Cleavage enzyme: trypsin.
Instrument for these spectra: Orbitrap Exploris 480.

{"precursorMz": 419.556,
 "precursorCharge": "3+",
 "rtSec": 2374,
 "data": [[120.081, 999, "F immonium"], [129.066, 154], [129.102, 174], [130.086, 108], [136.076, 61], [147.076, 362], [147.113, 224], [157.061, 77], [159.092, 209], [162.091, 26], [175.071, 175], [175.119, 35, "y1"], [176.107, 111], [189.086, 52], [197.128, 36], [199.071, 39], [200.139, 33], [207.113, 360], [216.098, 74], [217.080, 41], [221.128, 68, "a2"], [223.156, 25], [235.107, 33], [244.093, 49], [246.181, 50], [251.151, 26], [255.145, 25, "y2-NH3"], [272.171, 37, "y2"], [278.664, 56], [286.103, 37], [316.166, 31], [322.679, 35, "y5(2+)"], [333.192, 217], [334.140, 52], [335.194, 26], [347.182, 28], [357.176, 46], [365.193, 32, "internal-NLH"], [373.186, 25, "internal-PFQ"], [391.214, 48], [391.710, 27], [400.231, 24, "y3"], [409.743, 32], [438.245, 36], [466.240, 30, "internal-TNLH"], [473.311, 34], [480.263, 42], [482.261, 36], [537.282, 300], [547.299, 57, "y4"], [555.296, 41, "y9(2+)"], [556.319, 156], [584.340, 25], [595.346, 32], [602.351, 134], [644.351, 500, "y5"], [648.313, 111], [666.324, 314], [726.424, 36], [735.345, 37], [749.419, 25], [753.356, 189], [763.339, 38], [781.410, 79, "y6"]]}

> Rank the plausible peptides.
{"FTNLHPFQPR": "confident"}

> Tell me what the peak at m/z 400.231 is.
m/z 400.231 corresponds to y3, i.e. the last 3 residues (QPR), charge 1+.